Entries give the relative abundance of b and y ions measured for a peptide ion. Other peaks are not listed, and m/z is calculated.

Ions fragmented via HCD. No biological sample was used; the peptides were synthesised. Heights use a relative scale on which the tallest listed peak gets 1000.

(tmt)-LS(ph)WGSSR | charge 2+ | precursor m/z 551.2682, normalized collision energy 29
927.417 (int. 20) [b6];
759.282 (int. 50) [y6];
753.353 (int. 60) [b4];
592.284 (int. 1000) [y5];
510.253 (int. 270) [b2];
406.204 (int. 280) [y4];
349.183 (int. 110) [y3];
343.254 (int. 300) [b1];
262.151 (int. 190) [y2];
175.119 (int. 470) [y1]

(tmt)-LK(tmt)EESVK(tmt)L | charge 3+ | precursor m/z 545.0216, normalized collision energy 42
1144.698 (int. 140) [b6];
1045.629 (int. 290) [b5];
958.597 (int. 190) [b4];
933.545 (int. 320) [y6];
829.555 (int. 70) [b3];
804.503 (int. 500) [y5];
700.512 (int. 110) [b2];
675.460 (int. 710) [y4];
645.905 (int. 660) [y7++];
588.428 (int. 340) [y3];
572.853 (int. 440) [b6++];
523.318 (int. 960) [b5++];
489.360 (int. 1000) [y2];
479.802 (int. 850) [b4++];
415.281 (int. 570) [b3++];
350.760 (int. 250) [b2++];
343.254 (int. 730) [b1]

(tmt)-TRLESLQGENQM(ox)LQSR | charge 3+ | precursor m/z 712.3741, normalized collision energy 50
1114.642 (int. 64) [b8];
929.562 (int. 128) [b6];
816.478 (int. 117) [b5];
729.446 (int. 223) [b4];
679.367 (int. 255) [b10++];
622.346 (int. 298) [b9++];
557.825 (int. 255) [b8++];
529.314 (int. 404) [b7++];
503.294 (int. 458) [y4];
487.319 (int. 138) [b2];
465.285 (int. 234) [b6++];
408.742 (int. 362) [b5++];
390.210 (int. 362) [y3];
365.226 (int. 511) [b4++];
331.218 (int. 266) [b1];
300.705 (int. 53) [b3++];
262.151 (int. 436) [y2];
244.163 (int. 447) [b2++];
175.119 (int. 1000) [y1]

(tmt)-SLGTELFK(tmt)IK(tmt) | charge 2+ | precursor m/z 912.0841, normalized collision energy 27
1447.892 (int. 250) [b9];
1393.882 (int. 180) [y8];
1334.808 (int. 120) [b8];
1106.770 (int. 220) [y5];
993.686 (int. 240) [y4];
977.551 (int. 220) [b7];
846.618 (int. 390) [y3];
830.482 (int. 320) [b6];
753.987 (int. 290) [y9++];
724.450 (int. 700) [b9++];
717.398 (int. 450) [b5];
697.445 (int. 140) [y8++];
667.908 (int. 250) [b8++];
588.355 (int. 200) [b4];
553.889 (int. 80) [y5++];
489.360 (int. 430) [y2];
487.308 (int. 140) [b3];
430.286 (int. 430) [b2];
376.276 (int. 1000) [y1];
317.202 (int. 390) [b1]

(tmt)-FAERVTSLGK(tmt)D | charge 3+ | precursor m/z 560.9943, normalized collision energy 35
948.556 (int. 136) [y7];
849.488 (int. 254) [y6];
748.440 (int. 390) [y5];
661.408 (int. 322) [y4];
652.872 (int. 203) [y10++];
617.354 (int. 34) [y9++];
595.840 (int. 34) [b9++];
577.318 (int. 288) [b3];
567.329 (int. 68) [b8++];
552.832 (int. 271) [y8++];
548.324 (int. 1000) [y3];
510.787 (int. 85) [b7++];
491.303 (int. 119) [y2];
474.782 (int. 17) [y7++];
467.271 (int. 51) [b6++];
448.276 (int. 186) [b2];
377.239 (int. 136) [b1];
367.213 (int. 458) [b4++];
331.208 (int. 51) [y4++];
134.045 (int. 34) [y1]

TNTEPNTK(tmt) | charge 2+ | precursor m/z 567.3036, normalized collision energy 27
918.509 (int. 80) [y6];
817.462 (int. 60) [y5];
688.419 (int. 1000) [y4];
591.366 (int. 40) [y3];
477.323 (int. 50) [y2];
459.758 (int. 20) [y6++];
446.188 (int. 190) [b4];
409.234 (int. 20) [y5++];
376.276 (int. 50) [y1];
344.713 (int. 310) [y4++];
317.146 (int. 120) [b3];
216.098 (int. 230) [b2]

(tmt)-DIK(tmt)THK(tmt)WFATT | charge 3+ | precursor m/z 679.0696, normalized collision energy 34
1119.615 (int. 60) [y7];
1053.646 (int. 48) [b5];
982.556 (int. 181) [y6];
872.529 (int. 229) [b8++];
846.006 (int. 217) [y10++];
789.464 (int. 96) [y9++];
705.955 (int. 217) [b6++];
527.326 (int. 470) [b5++];
458.797 (int. 157) [b4++];
458.281 (int. 217) [b2];
408.273 (int. 157) [b3++];
345.197 (int. 1000) [b1];
221.113 (int. 84) [y2];
120.066 (int. 145) [y1]

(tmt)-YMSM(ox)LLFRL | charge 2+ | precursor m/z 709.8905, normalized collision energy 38
1026.547 (int. 122) [y8];
984.510 (int. 244) [b6];
895.507 (int. 73) [y7];
871.426 (int. 610) [b5];
758.341 (int. 488) [b4];
661.440 (int. 244) [y5];
644.343 (int. 195) [b8++];
611.306 (int. 342) [b3];
548.355 (int. 171) [y4];
524.274 (int. 512) [b2];
435.271 (int. 268) [y3];
393.234 (int. 1000) [b1];
288.203 (int. 171) [y2];
132.102 (int. 49) [y1]

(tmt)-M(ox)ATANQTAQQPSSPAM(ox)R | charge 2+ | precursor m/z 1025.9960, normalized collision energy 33
1290.631 (int. 400) [b10];
1189.563 (int. 100) [y11];
1162.572 (int. 200) [b9];
1088.515 (int. 200) [y10];
1034.514 (int. 100) [b8];
1017.478 (int. 900) [y9];
963.477 (int. 200) [b7];
889.420 (int. 200) [y8];
862.429 (int. 200) [b6];
761.361 (int. 1000) [y7];
734.370 (int. 200) [b5];
620.328 (int. 200) [b4];
577.276 (int. 100) [y5];
549.290 (int. 300) [b3];
490.244 (int. 500) [y4];
448.243 (int. 300) [b2];
377.206 (int. 500) [b1];
175.119 (int. 400) [y1]

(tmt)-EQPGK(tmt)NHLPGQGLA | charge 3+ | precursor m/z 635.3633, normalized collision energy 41
1112.646 (int. 20) [b6];
822.965 (int. 10) [b11++];
758.935 (int. 20) [b10++];
681.898 (int. 240) [b8++];
655.377 (int. 10) [y7];
641.346 (int. 10) [b4];
625.356 (int. 1000) [b7++];
556.827 (int. 670) [b6++];
542.293 (int. 140) [y6];
499.805 (int. 140) [b5++];
487.271 (int. 230) [b2];
359.213 (int. 180) [b1];
260.160 (int. 10) [y3];
203.139 (int. 40) [y2]

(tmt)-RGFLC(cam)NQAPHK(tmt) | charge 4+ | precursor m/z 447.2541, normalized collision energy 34
977.519 (int. 20) [b6];
681.424 (int. 20) [y4];
637.337 (int. 20) [b9++];
610.387 (int. 550) [y3];
598.824 (int. 20) [y8++];
588.811 (int. 470) [b8++];
553.292 (int. 1000) [b7++];
542.282 (int. 60) [y7++];
513.335 (int. 430) [y2];
489.263 (int. 580) [b6++];
470.914 (int. 20) [b10+++];
462.267 (int. 50) [y6++];
432.242 (int. 240) [b5++];
405.245 (int. 20) [y5++];
386.271 (int. 20) [b1];
376.276 (int. 650) [y1];
352.226 (int. 150) [b4++];
341.216 (int. 30) [y4++];
305.697 (int. 460) [y3++];
295.684 (int. 30) [b3++];
257.171 (int. 370) [y2++];
193.639 (int. 20) [b1++]